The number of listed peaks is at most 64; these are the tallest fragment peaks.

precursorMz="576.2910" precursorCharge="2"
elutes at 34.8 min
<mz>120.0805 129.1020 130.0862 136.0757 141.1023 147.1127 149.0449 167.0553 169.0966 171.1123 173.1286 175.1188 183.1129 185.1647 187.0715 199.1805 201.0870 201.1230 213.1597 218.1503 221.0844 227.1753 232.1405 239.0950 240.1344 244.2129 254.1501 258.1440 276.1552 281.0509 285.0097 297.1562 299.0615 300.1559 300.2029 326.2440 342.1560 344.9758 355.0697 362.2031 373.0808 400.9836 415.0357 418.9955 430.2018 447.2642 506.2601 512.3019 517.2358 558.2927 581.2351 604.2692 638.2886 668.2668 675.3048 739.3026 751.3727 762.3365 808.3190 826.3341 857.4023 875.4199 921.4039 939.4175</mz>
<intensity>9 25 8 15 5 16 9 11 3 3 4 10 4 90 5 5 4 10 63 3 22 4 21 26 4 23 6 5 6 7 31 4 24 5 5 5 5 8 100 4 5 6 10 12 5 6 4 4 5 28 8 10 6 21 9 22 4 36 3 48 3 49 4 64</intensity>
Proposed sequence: VILSASSM[+15.9949]DGR (confident, 99%)
PTMs: oxidation on M8; Theoretical neutral mass: 1150.5652 Da; Mass error: +1.9 ppm; Matched intensity: 48%; Bonds covered: 7 of 10; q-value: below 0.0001; Protein match: Translation initiation factor eIF2B subunit delta (EHI_042980, C4M666); Residues the ladder does not order: V1-I2, S7-D9
Identified fragments: 175.1188 [y1], 185.1647 [a2], 213.1597 [b2], 232.1405 [y2], 326.2440 [b3], 430.2018 [y4-CH4SO], 517.2358 [y5-CH4SO], 581.2351 [y5], 604.2692 [y6-CH4SO], 668.2668 [y6], 675.3048 [y7-CH4SO], 739.3026 [y7], 762.3365 [y8-CH4SO], 808.3190 [y8-H2O], 826.3341 [y8], 875.4199 [y9-CH4SO], 921.4039 [y9-H2O], 939.4175 [y9]

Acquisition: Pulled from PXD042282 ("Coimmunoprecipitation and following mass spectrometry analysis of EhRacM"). The biological material was derived from Entamoeba histolytica HM-1:IMSS. DSP crosslinking, anti-HA agarose immunoprecipitation, HA-peptide elution; SP3 cleanup, reduction/alkylation, on-bead trypsin digestion; nanoLC C18 reverse-phase, Orbitrap Fusion Lumos DDA with HCD; Mascot/Scaffold search. Conditions of this sample: strain: HM-1:IMSS; material: trophozoites; genotype: HA-EhRacM overexpression; treatment: DSP crosslinking; medium: BIS medium; extract: anti-HA co-immunoprecipitation eluate. The digestion used trypsin. Acquisition instrument: Orbitrap Fusion Lumos.